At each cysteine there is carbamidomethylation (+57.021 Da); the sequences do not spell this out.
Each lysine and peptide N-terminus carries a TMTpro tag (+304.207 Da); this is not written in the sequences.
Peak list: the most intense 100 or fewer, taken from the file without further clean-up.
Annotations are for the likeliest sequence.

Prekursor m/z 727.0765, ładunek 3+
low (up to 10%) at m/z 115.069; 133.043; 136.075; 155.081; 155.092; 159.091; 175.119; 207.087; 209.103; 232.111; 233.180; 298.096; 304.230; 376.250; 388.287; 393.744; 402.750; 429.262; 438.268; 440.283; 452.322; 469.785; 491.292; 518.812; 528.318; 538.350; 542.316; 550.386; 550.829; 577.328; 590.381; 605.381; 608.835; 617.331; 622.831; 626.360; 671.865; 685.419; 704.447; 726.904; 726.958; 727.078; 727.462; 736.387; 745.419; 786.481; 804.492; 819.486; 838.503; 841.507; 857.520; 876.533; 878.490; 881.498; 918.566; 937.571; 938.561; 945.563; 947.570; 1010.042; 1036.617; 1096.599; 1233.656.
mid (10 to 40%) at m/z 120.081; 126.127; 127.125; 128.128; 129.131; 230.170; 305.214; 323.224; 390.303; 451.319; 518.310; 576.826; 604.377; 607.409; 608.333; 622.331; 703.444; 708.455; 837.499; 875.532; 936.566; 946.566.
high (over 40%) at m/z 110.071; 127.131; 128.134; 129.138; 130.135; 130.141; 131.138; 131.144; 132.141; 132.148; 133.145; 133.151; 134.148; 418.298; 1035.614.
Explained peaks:
451.319 → y1 +K
550.386 → y2 +V
607.409 → y3 +G
708.455 → y4 +T
837.499 → y5 +E
936.566 → y6 +V
1096.599 → y7 +C
1233.656 → y8 +H
617.331 → y8^2
491.292 → b1 +W
604.377 → b2 +I
703.444 → b3 +V
804.492 → b4 +T
875.532 → b5 +A
946.566 → b6 +A
542.316 → b7^2 +H
622.331 → b8^2 +C
671.865 → b9^2 +V
736.387 → b10^2 +E
590.381 → y3-NH3
819.486 → y5-H2O
786.481 → b4-H2O
857.520 → b5-H2O
918.566 → a6
727.078 → parent^3
209.103 → internal AH
298.096 → internal HC
110.071 → immonium H
133.043 → immonium C(cam)
159.091 → immonium W
305.214 → whole tag
126.127 → reporter
127.125 → reporter
127.131 → reporter
128.128 → reporter
128.134 → reporter
129.131 → reporter
129.138 → reporter
130.135 → reporter
130.141 → reporter
131.138 → reporter
131.144 → reporter
132.141 → reporter
132.148 → reporter
133.145 → reporter
133.151 → reporter
134.148 → reporter
452.322 → y1+i
605.381 → b2+i
622.831 → b8^2+i
704.447 → b3+i
838.503 → y5+i
876.533 → b5+i
937.571 → y6+i
947.570 → b6+i
Top candidate: WIVTAAHCVETGVK
Estimated confidence: 0.99
PTMs: only the fixed ones
Calculated monoisotopic mass: 2178.2116 Da
Mass error: -1.8 ppm
Matched intensity: 78%
Cleavages seen: 13 of 13
Protein match: Coagulation factor IX (F9, P00740)
Residues: 261-274
Residues the ladder does not order: none

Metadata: This sample is of Homo sapiens origin. Proteins were subjected to digestion with trypsin. Instrument: Orbitrap Exploris 480 (fragmentation by HCD).